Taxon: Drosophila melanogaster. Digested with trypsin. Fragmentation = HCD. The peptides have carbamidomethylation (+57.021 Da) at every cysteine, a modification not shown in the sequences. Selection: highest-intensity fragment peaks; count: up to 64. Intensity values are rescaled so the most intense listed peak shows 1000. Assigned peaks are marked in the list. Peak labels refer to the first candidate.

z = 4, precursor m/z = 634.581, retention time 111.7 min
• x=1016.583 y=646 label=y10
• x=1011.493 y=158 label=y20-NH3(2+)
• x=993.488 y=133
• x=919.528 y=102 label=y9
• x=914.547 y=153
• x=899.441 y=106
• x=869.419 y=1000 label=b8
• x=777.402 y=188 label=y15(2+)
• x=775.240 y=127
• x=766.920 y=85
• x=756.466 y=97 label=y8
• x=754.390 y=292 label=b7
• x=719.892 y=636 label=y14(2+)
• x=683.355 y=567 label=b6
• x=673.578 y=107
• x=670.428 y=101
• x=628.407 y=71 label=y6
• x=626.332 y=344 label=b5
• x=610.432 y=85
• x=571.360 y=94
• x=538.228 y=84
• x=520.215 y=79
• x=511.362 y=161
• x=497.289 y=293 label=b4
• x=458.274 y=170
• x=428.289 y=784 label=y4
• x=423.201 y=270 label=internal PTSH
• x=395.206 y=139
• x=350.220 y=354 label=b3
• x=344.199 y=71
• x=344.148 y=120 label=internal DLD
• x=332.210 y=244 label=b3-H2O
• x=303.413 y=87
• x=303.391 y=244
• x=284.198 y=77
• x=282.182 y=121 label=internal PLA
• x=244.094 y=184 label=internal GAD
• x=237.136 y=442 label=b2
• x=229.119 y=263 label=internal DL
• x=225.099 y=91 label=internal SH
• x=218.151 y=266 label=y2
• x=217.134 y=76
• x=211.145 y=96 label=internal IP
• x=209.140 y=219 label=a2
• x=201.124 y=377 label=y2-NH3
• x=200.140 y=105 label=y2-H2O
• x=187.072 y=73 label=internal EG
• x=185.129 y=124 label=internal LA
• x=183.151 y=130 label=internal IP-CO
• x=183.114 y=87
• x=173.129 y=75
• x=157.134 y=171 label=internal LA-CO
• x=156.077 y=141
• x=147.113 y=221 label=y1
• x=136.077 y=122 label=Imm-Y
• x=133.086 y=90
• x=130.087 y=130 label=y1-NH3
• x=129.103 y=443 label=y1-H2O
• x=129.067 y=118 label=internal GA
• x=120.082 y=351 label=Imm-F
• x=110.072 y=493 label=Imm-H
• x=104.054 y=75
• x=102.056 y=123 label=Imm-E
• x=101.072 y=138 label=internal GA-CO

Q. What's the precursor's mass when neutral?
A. 2534.295 Da, from (m/z − 1.00728) × 4.

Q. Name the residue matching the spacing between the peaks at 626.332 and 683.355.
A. The peaks are 57.023 apart, matching glycine (G) with residue mass 57.021.

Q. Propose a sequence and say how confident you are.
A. HVIFEGADLDPTSHPYGASIPLAK
ID confidence: high, 99%

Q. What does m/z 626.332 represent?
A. Ion b5 is the peak at m/z 626.332: the first 5 residues (HVIFE), charge 1+.